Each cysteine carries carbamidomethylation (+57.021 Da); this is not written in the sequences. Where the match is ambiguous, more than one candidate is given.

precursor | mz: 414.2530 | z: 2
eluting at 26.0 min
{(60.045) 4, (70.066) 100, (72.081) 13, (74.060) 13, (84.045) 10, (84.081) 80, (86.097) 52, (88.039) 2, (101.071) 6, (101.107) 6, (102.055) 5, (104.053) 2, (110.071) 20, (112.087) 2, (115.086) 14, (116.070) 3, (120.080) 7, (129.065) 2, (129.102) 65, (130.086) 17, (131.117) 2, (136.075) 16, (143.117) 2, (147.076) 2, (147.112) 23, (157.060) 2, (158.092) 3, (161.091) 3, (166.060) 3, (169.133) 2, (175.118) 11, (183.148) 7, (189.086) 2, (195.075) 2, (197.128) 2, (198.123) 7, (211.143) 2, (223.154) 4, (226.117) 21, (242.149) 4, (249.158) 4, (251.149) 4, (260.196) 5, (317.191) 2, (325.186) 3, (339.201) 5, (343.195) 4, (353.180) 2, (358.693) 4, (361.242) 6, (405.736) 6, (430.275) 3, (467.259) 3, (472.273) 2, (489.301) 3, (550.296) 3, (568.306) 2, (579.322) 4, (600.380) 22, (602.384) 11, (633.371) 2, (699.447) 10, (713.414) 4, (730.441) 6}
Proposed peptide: PQIQTLK (probable, 90%)
Mods: none | Chemical formula: C37H66N10O11 | Theoretical neutral mass: 826.4913 Da | Matched intensity: 70% | Stretches of unproven order: none
Ion assignments:
ion	m/z
Imm-P	70.07
Imm-T	74.06
Imm-Q-NH3	84.05
Imm-K-NH3	84.08
Imm-L/I	86.10
Imm-Q	101.07
Imm-K	101.11
y1-H2O	129.10
y1-NH3	130.09
y1	147.11
a2	198.12
b2	226.12
internal QI	242.15
y2	260.20
internal IQT-H2O	325.19
b3	339.20
internal IQT	343.20
y3	361.24
precursor-NH3++	405.74
b4	467.26
y4-NH3	472.27
y4	489.30
b5-H2O	550.30
b5	568.31
y5	602.38
y6-NH3	713.41
y6	730.44

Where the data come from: The sample analysed here came from Sparus aurata. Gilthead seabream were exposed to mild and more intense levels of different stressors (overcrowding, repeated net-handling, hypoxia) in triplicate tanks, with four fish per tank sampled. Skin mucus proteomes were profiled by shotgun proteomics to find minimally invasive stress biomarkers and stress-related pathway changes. Sample conditions: material: skin mucus; treatment: hypoxia. Digest: trypsin. Tandem mass spectra were obtained on Q Exactive.